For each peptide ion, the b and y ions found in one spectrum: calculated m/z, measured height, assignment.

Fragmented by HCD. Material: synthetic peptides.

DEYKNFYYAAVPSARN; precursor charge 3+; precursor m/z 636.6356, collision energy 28
133.061	1	y_1
245.077	3	b_2
272.646	21	y_5^2
289.162	1	y_2
322.180	2	y_6^2
360.199	1	y_3
399.177	1	b_6^2
408.140	1	b_3
447.231	4	y_4
480.709	4	b_7^2
536.235	1	b_4
544.284	100	y_5
562.240	15	b_8^2
597.759	14	b_9^2
633.277	3	b_10^2
643.352	8	y_6
650.278	1	b_5
714.389	9	y_7
785.426	5	y_8
797.346	4	b_6
832.415	1	y_14^2
888.423	1	b_15^2
948.490	2	y_9
960.410	10	b_7
1123.473	5	b_8
1194.510	2	b_9
1265.547	8	b_10
1364.616	1	b_11

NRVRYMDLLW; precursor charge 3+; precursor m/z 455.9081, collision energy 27
205.097	33	y_1
318.181	2	y_2
468.229	70	b_7^2
524.771	71	b_8^2
581.313	100	b_9^2

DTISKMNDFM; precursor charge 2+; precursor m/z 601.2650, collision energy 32
150.058	73	y_1
217.082	45	b_2
297.127	27	y_2
330.166	10	b_3
417.198	12	b_4
657.237	6	y_5
676.333	13	b_6
785.332	14	y_6
790.376	12	b_7
872.364	67	y_7
905.403	100	b_8
985.448	28	y_8
1052.472	6	b_9

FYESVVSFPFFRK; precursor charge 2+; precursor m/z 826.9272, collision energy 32
303.214	7	y_2
311.139	47	b_2
440.182	20	b_3
450.282	3	y_3
514.290	3	y_8^2
527.214	14	b_4
563.824	3	y_9^2
607.340	7	y_10^2
626.282	5	b_5
671.861	8	y_11^2
694.404	54	y_5
753.393	6	y_12^2
841.472	29	y_6
928.504	89	y_7
1027.572	100	y_8
1126.641	19	y_9
1213.673	44	y_10
1342.715	39	y_11

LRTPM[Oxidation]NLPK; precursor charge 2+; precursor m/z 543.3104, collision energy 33
147.113	11	y_1
234.650	1	b_4^2
244.166	100	y_2
270.192	5	b_2
308.168	5	b_5^2
357.250	4	y_3
358.194	1	y_6^2
365.189	15	b_6^2
371.240	3	b_3
408.718	1	y_7^2
421.731	7	b_7^2
468.293	1	b_4
470.258	1	b_8^2
471.293	2	y_4
486.768	1	y_8^2
615.328	8	b_5
618.328	1	y_5
715.381	3	y_6
729.371	28	b_6
816.428	3	y_7
842.455	33	b_7

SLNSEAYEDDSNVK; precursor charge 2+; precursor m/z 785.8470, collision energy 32
147.113	23	y_1
201.123	67	b_2
246.181	9	y_2
315.166	28	b_3
360.224	15	y_3
447.256	39	y_4
562.283	26	y_5
585.251	6	y_10^2
602.278	6	b_6
677.310	47	y_6
806.353	59	y_7
969.416	94	y_8
1040.453	100	y_9
1169.496	29	y_10
1256.528	39	y_11
1370.571	25	y_12

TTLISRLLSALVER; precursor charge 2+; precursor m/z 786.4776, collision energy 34
175.119	100	y_1
203.103	19	b_2
304.162	5	y_2
316.187	12	b_3
572.346	5	y_10^2
587.351	9	y_5
628.888	12	y_11^2
672.404	6	b_6
674.383	23	y_6
787.467	23	y_7
900.551	28	y_8
1056.641	20	b_10
1056.652	20	y_9
1169.725	17	b_11
1268.794	10	b_12
1369.853	11	y_12
1397.836	30	b_13

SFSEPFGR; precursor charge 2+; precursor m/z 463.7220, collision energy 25
175.119	1	y_1
232.140	2	y_2
235.108	33	b_2
238.634	8	y_4^2
303.156	1	y_5^2
322.140	6	b_3
346.672	1	y_6^2
379.209	2	y_3
420.206	2	y_7^2
451.182	2	b_4
476.262	62	y_4
605.304	12	y_5
692.336	100	y_6
695.304	1	b_6
839.405	1	y_7

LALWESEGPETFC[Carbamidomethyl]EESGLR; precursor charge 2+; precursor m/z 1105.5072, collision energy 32
175.119	11	y_1
185.128	29	b_2
288.203	3	y_2
298.213	25	b_3
345.224	6	y_3
432.257	20	y_4
484.292	14	b_4
561.299	13	y_5
613.334	12	b_5
662.796	5	y_11^2
690.342	10	y_6
691.306	4	y_12^2
700.366	2	b_6
799.344	2	y_14^2
829.409	2	b_7
850.372	26	y_7
886.430	3	b_8
956.905	1	y_16^2
997.441	24	y_8
1098.488	26	y_9
1227.531	4	y_10
1324.584	58	y_11
1381.605	100	y_12
1510.648	27	y_13
1597.680	57	y_14
1726.722	28	y_15
1912.802	7	y_16

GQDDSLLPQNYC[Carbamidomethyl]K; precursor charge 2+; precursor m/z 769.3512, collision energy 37
147.113	6	y_1
186.087	23	b_2
301.114	7	b_3
307.143	24	y_2
405.184	2	y_6^2
416.141	5	b_4
470.207	16	y_3
584.250	27	y_4
712.308	6	y_5
809.361	100	y_6
922.445	18	y_7
1035.529	3	y_8
1122.561	2	y_9
1237.588	1	y_10
1352.615	1	y_11

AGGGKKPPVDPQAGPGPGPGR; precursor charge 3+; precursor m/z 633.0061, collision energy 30
319.174	13	y_7^2
329.193	2	y_3
347.685	6	y_8^2
396.740	2	b_9^2
447.233	2	y_10^2
454.253	11	b_10^2
483.267	8	y_5
495.759	100	y_11^2
502.780	3	b_11^2
540.289	6	y_6
566.809	8	b_12^2
602.328	12	b_13^2
630.838	10	b_14^2
637.342	25	y_7
694.363	33	y_8
707.875	3	b_16^2
765.400	35	y_9
792.473	3	b_9
856.466	8	y_18^2
893.459	11	y_10
907.500	43	b_10
990.512	38	y_11
1260.670	2	b_14

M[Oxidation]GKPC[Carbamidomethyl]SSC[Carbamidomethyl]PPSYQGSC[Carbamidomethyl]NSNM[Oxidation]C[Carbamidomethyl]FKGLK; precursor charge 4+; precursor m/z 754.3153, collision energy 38
147.113	63	y_1
167.083	21	b_3^2
205.064	16	b_2
260.197	9	y_2
317.218	100	y_3
333.159	44	b_3
339.141	6	b_6^2
382.657	5	b_7^2
430.212	9	b_4
445.313	45	y_4
462.672	11	b_8^2
590.242	13	b_5
592.382	26	y_5
665.290	9	y_17^3
677.275	20	b_6
697.641	8	y_18^3
752.412	26	y_6
759.829	14	y_13^2
764.307	40	b_7
899.448	14	y_7
905.389	8	y_15^2
924.337	60	b_8
948.906	11	y_16^2
997.432	17	y_17^2
1013.491	11	y_8
1045.958	18	y_18^2
1100.523	9	y_9
1214.566	7	y_10
1518.650	10	y_13